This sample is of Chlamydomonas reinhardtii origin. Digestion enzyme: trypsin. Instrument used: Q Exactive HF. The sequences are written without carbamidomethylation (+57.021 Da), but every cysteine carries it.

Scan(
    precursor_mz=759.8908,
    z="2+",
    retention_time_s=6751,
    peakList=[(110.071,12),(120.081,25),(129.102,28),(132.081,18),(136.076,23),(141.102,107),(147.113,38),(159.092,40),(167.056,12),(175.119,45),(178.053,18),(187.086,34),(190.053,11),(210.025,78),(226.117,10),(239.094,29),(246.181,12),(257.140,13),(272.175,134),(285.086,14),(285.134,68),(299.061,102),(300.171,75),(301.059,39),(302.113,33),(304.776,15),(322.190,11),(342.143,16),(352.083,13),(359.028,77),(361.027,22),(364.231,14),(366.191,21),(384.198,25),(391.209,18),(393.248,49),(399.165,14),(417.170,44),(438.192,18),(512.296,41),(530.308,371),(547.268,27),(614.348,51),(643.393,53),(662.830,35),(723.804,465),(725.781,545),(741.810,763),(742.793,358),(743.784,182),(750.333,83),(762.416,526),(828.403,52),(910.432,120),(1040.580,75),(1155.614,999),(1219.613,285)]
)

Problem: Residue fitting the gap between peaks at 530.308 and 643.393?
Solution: The residue mass of leucine or isoleucine (L/I) is 113.084, which matches the gap of 113.085.

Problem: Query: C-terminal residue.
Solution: It is lysine (K).

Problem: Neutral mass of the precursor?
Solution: 1517.767 Da, from (m/z − 1.00728) × 2.

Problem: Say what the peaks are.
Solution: H immonium (110.07), F immonium (120.08), y1-18 (129.10), y1 (147.11), W immonium (159.09), y2 (246.18), a2 (272.18), b2 (300.17), y3 (393.25), y4-18 (512.30), y4 (530.31), y5 (643.39), y10-64 (1155.61), y10 (1219.61)

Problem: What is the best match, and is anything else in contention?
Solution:
* LWDSNM(+15.99)LIHFVK (prob. 99%)

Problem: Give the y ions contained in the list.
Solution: y1, y2, y3, y4, y5 and y10.

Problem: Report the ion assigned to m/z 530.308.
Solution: The peak at m/z 530.308 comes from y4, that is, the last 4 residues (HFVK), charge 1+.